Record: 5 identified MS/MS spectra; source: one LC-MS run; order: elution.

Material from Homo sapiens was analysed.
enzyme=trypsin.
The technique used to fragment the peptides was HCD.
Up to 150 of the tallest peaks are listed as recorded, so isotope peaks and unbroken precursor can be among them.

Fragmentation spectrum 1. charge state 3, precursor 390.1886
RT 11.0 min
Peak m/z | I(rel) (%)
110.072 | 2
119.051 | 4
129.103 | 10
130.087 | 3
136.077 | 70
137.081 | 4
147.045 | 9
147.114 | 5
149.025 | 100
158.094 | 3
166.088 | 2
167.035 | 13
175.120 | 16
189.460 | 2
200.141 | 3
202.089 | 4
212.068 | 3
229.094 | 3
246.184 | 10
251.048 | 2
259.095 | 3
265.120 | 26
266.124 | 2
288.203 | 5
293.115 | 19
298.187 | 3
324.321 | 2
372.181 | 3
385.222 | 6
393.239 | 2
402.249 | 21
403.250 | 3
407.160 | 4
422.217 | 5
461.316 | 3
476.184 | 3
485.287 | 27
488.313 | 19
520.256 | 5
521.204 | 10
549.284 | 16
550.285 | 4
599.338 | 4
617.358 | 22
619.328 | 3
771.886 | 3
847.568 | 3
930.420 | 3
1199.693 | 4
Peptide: YENNVM[Oxidation]NIR
Confidence: 99%
Elemental formula: C48H77N15O17S
What each peak is: [(175.120, "y1"), (288.203, "y2"), (402.249, "y3"), (549.284, "y4"), (293.115, "b2"), (407.160, "b3"), (521.204, "b4"), (158.094, "y1-NH3"), (385.222, "y3-NH3"), (485.287, "y4-CH4SO"), (265.120, "a2"), (136.077, "imm Y"), (137.081, "imm Y 13C"), (266.124, "a2 13C"), (403.250, "y3 13C"), (550.285, "y4 13C")]

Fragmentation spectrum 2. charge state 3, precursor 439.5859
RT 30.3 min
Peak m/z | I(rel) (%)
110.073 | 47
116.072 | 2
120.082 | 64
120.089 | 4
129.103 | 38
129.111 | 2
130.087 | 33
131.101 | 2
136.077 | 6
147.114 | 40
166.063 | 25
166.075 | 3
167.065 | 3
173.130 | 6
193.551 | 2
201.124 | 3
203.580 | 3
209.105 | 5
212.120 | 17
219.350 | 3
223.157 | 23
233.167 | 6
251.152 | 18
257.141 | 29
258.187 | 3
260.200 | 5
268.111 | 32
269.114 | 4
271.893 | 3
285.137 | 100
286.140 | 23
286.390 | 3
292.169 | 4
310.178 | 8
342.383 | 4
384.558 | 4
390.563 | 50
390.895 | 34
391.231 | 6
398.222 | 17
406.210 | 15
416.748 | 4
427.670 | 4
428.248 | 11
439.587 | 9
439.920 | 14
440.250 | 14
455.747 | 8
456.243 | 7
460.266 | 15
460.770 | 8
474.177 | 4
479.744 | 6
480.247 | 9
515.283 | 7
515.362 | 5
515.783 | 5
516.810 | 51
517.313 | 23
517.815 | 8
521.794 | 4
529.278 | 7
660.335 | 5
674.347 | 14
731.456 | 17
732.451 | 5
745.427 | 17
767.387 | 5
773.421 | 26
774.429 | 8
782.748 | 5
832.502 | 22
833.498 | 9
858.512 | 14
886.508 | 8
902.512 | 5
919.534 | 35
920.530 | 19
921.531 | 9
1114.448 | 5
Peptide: FHLSTTDRVIK
Confidence: 99%
Elemental formula: C59H97N17O17
What each peak is: [(147.114, "y1"), (260.200, "y2"), (515.362, "y4"), (258.187, "y4++"), (731.456, "y6"), (832.502, "y7"), (416.748, "y7++"), (919.534, "y8"), (460.266, "y8++"), (516.810, "y9++"), (390.563, "y10+++"), (285.137, "b2"), (398.222, "b3"), (479.744, "b8++"), (529.278, "b9++"), (129.103, "y1-H2O"), (130.087, "y1-NH3"), (902.512, "y8-NH3"), (257.141, "a2"), (439.587, "parent+++"), (173.130, "internal LS-CO"), (201.124, "internal LS"), (223.157, "internal HL-CO"), (251.152, "internal HL"), (110.073, "imm H"), (120.082, "imm F"), (286.140, "b2 13C"), (390.895, "y10+++ 13C"), (391.231, "y10+++ 13C2"), (439.920, "parent+++ 13C"), (440.250, "parent+++ 13C2"), (460.770, "y8++ 13C"), (517.313, "y9++ 13C"), (517.815, "y9++ 13C2"), (833.498, "y7 13C"), (920.530, "y8 13C"), (921.531, "y8 13C2")]

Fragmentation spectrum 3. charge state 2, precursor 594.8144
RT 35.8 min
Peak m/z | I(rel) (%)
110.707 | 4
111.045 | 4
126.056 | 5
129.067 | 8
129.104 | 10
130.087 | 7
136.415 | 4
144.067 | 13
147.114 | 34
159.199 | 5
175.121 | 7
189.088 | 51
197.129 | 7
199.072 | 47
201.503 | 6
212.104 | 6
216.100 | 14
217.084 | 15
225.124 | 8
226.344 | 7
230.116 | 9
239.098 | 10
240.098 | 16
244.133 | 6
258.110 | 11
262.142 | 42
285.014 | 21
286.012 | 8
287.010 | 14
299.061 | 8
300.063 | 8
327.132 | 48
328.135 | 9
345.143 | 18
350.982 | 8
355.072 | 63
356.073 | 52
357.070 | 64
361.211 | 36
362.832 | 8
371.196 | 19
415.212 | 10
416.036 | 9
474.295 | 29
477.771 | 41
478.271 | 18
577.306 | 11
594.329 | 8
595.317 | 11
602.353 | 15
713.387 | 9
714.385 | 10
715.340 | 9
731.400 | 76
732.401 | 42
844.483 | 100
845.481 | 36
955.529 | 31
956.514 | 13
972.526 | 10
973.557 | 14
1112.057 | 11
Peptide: DTQLQ[Deamidated]QIVDK
Confidence: 98%
Elemental formula: C50H85N13O20
What each peak is: [(147.114, "y1"), (262.142, "y2"), (361.211, "y3"), (474.295, "y4"), (602.353, "y5"), (731.400, "y6"), (844.483, "y7"), (217.084, "b2"), (345.143, "b3"), (129.104, "y1-H2O"), (130.087, "y1-NH3"), (244.133, "y2-H2O"), (713.387, "y6-H2O"), (477.771, "y8-H2O++"), (199.072, "b2-H2O"), (327.132, "b3-H2O"), (189.088, "a2"), (212.104, "internal TQ-H2O"), (230.116, "internal TQ"), (258.110, "internal Q[Deamidated]Q"), (371.196, "internal QLQ[Deamidated]"), (328.135, "b3-H2O 13C"), (478.271, "y8-H2O++ 13C"), (732.401, "y6 13C"), (845.481, "y7 13C")]

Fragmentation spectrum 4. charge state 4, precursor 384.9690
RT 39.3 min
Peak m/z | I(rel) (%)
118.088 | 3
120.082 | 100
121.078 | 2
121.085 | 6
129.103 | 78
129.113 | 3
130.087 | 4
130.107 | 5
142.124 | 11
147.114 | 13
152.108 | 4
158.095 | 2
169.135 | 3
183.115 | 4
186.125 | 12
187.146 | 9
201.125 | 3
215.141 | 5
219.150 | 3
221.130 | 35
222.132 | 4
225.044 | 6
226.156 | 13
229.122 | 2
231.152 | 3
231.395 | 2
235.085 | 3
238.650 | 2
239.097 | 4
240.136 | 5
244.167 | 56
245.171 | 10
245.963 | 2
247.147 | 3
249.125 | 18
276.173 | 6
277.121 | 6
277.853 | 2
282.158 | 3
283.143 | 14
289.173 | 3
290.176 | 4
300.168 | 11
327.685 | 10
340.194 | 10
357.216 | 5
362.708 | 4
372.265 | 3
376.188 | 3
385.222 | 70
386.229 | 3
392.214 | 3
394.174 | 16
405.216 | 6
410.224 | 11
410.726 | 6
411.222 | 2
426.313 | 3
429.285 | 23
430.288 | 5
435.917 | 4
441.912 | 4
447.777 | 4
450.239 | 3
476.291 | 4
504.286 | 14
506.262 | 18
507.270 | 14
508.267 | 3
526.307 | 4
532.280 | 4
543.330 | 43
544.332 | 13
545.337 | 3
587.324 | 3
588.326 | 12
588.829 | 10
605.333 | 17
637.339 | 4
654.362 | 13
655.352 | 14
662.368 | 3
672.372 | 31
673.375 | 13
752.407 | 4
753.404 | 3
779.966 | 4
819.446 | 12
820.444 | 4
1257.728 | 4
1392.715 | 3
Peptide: LTFKEVFENGKPK
Confidence: 99%
Elemental formula: C72H113N17O20
What each peak is: [(147.114, "y1"), (244.167, "y2"), (372.265, "y3"), (429.285, "y4"), (543.330, "y5"), (672.372, "y6"), (819.446, "y7"), (410.224, "y7++"), (588.326, "y10++"), (215.141, "b2"), (129.103, "y1-H2O"), (130.087, "y1-NH3"), (226.156, "y2-H2O"), (526.307, "y5-NH3"), (654.362, "y6-H2O"), (655.352, "y6-NH3"), (327.685, "y6-H2O++"), (187.146, "a2"), (186.125, "internal GK"), (201.125, "internal EV-CO"), (219.150, "internal VF-CO"), (221.130, "internal TF-CO"), (229.122, "internal EV"), (247.147, "internal VF"), (249.125, "internal TF"), (276.173, "internal FK"), (277.121, "internal FE"), (300.168, "internal NGK"), (357.216, "internal KEV"), (376.188, "internal EVF"), (405.216, "internal FKE"), (504.286, "internal FKEV"), (506.262, "internal TFKE"), (120.082, "imm F"), (121.085, "imm F 13C"), (130.107, "y1-H2O 13C"), (222.132, "internal TF-CO 13C"), (245.171, "y2 13C"), (410.726, "y7++ 13C"), (430.288, "y4 13C"), (544.332, "y5 13C"), (545.337, "y5 13C2"), (588.829, "y10++ 13C"), (673.375, "y6 13C"), (820.444, "y7 13C")]

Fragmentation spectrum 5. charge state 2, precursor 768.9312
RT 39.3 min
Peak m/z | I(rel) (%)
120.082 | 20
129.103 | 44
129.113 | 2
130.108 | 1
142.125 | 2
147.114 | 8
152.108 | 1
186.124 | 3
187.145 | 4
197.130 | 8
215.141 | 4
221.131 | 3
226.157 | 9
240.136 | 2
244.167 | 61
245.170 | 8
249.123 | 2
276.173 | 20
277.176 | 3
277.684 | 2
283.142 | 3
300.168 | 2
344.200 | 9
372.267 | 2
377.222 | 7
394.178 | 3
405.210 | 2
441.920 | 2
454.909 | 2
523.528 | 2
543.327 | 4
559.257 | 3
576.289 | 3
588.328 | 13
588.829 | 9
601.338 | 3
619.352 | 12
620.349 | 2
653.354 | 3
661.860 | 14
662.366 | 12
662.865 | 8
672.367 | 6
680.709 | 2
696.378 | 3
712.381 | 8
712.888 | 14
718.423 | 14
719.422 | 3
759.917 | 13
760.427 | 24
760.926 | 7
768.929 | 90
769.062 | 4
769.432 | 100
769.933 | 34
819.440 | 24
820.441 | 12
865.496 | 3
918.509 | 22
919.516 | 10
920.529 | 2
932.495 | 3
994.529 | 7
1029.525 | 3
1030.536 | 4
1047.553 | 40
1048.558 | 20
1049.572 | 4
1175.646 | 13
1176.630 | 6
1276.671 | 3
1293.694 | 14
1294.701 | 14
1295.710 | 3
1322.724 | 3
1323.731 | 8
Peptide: LTFKEVFENGKPK
Confidence: 99%
Elemental formula: C72H113N17O20
What each peak is: [(147.114, "y1"), (244.167, "y2"), (372.267, "y3"), (543.327, "y5"), (672.367, "y6"), (819.440, "y7"), (918.509, "y8"), (1047.553, "y9"), (1175.646, "y10"), (588.328, "y10++"), (1322.724, "y11"), (661.860, "y11++"), (712.381, "y12++"), (215.141, "b2"), (619.352, "b5"), (718.423, "b6"), (865.496, "b7"), (994.529, "b8"), (1293.694, "b11"), (129.103, "y1-H2O"), (226.157, "y2-H2O"), (1030.536, "y9-NH3"), (653.354, "y11-NH3++"), (197.130, "b2-H2O"), (344.200, "b3-H2O"), (601.338, "b5-H2O"), (1276.671, "b11-NH3"), (187.145, "a2"), (759.917, "parent-H2O++"), (768.929, "parent++"), (186.124, "internal GK"), (221.131, "internal TF-CO"), (249.123, "internal TF"), (276.173, "internal FK"), (300.168, "internal NGK"), (377.222, "internal TFK"), (120.082, "imm F"), (130.108, "y1-H2O 13C"), (245.170, "y2 13C"), (277.176, "internal FK 13C"), (588.829, "y10++ 13C"), (620.349, "b5 13C"), (662.366, "y11++ 13C"), (662.865, "y11++ 13C2"), (712.888, "y12++ 13C"), (719.422, "b6 13C"), (769.432, "parent++ 13C"), (769.933, "parent++ 13C2"), (820.441, "y7 13C"), (919.516, "y8 13C"), (1048.558, "y9 13C"), (1294.701, "b11 13C"), (1295.710, "b11 13C2")]